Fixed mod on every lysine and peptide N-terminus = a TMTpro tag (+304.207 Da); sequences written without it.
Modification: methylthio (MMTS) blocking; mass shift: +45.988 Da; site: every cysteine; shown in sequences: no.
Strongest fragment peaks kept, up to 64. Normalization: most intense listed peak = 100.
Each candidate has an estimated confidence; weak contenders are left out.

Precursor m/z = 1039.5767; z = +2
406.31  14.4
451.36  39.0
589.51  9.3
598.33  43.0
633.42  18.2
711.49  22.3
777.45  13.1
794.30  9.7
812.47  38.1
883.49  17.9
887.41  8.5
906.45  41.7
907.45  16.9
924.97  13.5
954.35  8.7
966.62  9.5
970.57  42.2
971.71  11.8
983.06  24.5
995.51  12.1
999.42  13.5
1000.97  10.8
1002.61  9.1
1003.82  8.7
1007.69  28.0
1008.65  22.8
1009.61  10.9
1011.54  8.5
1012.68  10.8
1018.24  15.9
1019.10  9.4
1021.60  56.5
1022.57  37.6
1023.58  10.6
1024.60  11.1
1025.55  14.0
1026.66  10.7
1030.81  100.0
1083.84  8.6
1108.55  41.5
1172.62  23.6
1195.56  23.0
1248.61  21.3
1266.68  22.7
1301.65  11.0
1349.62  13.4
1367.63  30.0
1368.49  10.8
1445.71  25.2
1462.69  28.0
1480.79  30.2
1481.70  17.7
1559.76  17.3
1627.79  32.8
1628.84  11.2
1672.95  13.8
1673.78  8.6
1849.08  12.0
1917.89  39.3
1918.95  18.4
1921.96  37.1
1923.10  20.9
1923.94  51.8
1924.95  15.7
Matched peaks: [(451.36, "y1 +K"), (598.33, "y2 +F"), (711.49, "y3 +L"), (812.47, "y4 +T"), (883.49, "y5 +A"), (970.57, "y6 +S"), (1172.62, "y8 +MA"), (1301.65, "y9 +E"), (1445.71, "y11 +GS"), (1559.76, "y12 +N"), (1672.95, "y13 +L"), (406.31, "b1 +T"), (633.42, "b3 +LN"), (777.45, "b5 +GS"), (906.45, "b6 +E"), (1108.55, "b8 +MA"), (1195.56, "b9 +S"), (1266.68, "b10 +A"), (1367.63, "b11 +T"), (1480.79, "b12 +L"), (1627.79, "b13 +F"), (1024.60, "y7-NH3"), (1248.61, "b10-H2O"), (1349.62, "b11-H2O"), (1462.69, "b12-H2O"), (1030.81, "precursor-H2O++"), (907.45, "b6 iso1"), (971.71, "y6 iso1"), (1368.49, "b11 iso1"), (1481.70, "b12 iso1"), (1628.84, "b13 iso1"), (1673.78, "y13 iso1")]
Ranking:
1. TLNGSEMASATLFK, secure, 99%
PTMs: only the fixed ones; Molecular formula: C79[13C]14H154N18[15N]4O28S; Calculated monoisotopic mass: 2077.1375 Da; Mass error: +0.7 ppm; From protein: Sex comb on midleg-like protein 2 (SCML2, Q9UQR0); Organism: Homo sapiens; Observed mass: 2077.139 Da; Order not shown by the fragments: G4-S5, M7-A8

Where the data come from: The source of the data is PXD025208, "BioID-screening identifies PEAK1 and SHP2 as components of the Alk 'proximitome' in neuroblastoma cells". Organism(s): Homo sapiens. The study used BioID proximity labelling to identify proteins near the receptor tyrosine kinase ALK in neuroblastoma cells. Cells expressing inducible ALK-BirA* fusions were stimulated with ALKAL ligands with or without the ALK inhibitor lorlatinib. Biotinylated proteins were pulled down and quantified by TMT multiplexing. The peptides result from digestion with trypsin. Instrument: Orbitrap Fusion Lumos (fragmentation by CID). Fragments were measured at unit resolution, so match them within 0.5 m/z.